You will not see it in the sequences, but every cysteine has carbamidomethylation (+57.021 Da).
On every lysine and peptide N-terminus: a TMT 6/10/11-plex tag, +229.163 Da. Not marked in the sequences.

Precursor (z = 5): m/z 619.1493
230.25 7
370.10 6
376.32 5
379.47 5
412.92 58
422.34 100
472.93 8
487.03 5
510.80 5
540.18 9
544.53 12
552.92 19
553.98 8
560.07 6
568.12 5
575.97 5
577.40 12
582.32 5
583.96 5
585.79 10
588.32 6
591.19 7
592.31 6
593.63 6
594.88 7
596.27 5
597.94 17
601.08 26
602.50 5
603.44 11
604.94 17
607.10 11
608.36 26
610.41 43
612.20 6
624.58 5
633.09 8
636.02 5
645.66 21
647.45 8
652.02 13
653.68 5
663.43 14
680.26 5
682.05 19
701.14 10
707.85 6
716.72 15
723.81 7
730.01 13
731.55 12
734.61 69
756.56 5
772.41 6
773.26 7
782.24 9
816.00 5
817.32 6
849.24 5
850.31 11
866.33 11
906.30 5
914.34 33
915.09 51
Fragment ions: {"b10³⁺": 544.53, "y7²⁺": 552.92, "y14³⁺": 610.41, "b6²⁺": 633.09, "b13³⁺": 663.43, "b8²⁺": 730.01, "y10²⁺": 731.55, "y11²⁺": 782.24, "b10²⁺": 816.00, "y13²⁺": 866.33, "y14²⁺": 914.34}
Match: NYDRKEPPATVEECVKLTVR - almost certain, 98%
Modifications: only the fixed ones
Formula: C127[13C]12H230N33[15N]3O40S
Error: -0.1 ppm
Explained intensity: 20%
Backbone bonds with an ion: 6 of 19
Protein match: Proteasome subunit alpha type-4 (PRE6, P40303)
Taxon: Saccharomyces cerevisiae
Residues the ladder does not order: N1-E6, V11-E13, C14-R20

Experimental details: Taxon: Saccharomyces cerevisiae. Yeast proteome changes during the heat shock response were quantified with TMT 2-plex labelling to assess the precision of peptide-level quantitation using multinotch MS3. Each labelled mix combines two conditions, was fractionated by basic-pH reversed-phase chromatography, and was analysed as a series of fractions; three such experiments were run. Conditions of this sample: run type: fraction series; method: TMT 2-plex, multinotch SPS-MS3, Orbitrap Fusion; fraction: super-fraction 5. MS2 resolution: low (0.5 m/z tolerance).